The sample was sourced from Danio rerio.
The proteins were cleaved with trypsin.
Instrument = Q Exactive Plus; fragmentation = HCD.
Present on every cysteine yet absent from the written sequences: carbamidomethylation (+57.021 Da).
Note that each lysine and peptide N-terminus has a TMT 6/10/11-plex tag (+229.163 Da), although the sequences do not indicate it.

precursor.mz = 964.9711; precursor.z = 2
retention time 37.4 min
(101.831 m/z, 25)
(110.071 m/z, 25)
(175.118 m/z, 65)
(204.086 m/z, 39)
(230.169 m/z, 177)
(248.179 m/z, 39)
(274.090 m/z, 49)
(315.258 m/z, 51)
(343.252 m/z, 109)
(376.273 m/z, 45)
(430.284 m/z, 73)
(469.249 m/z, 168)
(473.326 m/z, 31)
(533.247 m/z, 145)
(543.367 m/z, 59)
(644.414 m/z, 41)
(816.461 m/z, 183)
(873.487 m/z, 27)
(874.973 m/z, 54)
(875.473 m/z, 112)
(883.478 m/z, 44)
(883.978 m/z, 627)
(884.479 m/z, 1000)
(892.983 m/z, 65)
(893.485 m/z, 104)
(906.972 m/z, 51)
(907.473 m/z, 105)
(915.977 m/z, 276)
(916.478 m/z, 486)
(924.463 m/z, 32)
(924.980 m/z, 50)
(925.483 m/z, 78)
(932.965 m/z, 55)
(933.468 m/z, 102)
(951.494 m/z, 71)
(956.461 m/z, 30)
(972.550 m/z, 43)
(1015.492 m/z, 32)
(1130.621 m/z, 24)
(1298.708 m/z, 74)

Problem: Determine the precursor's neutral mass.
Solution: It comes to 1927.928 Da, via (m/z − 1.00728) × 2.

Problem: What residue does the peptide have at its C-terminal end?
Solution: Arginine, i.e. R.

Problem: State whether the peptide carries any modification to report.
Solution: Yes, report phosphorylation on S12 and oxidation on M15.

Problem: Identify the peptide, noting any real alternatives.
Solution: LSLTGDGVGTVS[+79.9663]PNM[+15.9949]R
Conf.: 98%
Runners-up: none close

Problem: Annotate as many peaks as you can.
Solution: 175.118: y1+ | 230.169: cleaved tag | 315.258: a1+ | 343.252: b1+ | 430.284: b2+ | 469.249: y4-CH4SO+ | 533.247: y4+ | 543.367: b3+ | 644.414: b4+ | 816.461: b6+ | 873.487: b7+ | 915.977: precursor-H3PO4++ | 916.478: precursor-H3PO4++ isotope | 932.965: precursor-CH4SO++ | 933.468: precursor-CH4SO++ isotope | 972.550: b8+ | 1015.492: y10-H3PO4+ | 1130.621: b10+ | 1298.708: b12-H3PO4+